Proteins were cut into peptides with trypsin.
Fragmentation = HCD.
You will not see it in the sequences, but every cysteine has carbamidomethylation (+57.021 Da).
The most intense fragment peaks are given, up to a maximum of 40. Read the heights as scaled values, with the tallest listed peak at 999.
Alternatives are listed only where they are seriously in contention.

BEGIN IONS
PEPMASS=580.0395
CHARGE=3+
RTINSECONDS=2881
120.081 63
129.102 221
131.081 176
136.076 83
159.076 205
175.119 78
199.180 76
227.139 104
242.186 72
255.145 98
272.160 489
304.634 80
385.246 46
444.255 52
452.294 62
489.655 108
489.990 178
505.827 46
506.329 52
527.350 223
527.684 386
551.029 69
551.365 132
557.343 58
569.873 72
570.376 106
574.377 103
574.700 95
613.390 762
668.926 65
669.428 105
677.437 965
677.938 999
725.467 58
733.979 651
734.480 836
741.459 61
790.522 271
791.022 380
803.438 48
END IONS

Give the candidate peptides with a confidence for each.
SALLKSKLRALLTAPR
Assignment confidence: 0.99

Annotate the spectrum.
[(677.938, "y12++ iso1"), (677.437, "y12++"), (734.480, "b14++ iso1"), (613.390, "y11++"), (733.979, "b14++"), (272.160, "b3"), (527.684, "y14+++ iso1"), (791.022, "y14++ iso1"), (790.522, "y14++"), (527.350, "y14+++"), (159.076, "b2"), (489.990, "y13+++ iso1"), (131.081, "a2"), (551.365, "y15+++ iso1"), (489.655, "y13+++"), (669.428, "y12-NH3++ iso1"), (255.145, "y2-NH3"), (175.119, "y1"), (569.873, "y10++"), (242.186, "int LK"), (551.029, "y15+++"), (668.926, "y12-NH3++"), (741.459, "y7"), (557.343, "y5"), (725.467, "b14-NH3++"), (444.255, "y4"), (506.329, "y9++ iso1"), (505.827, "y9++"), (385.246, "b4")]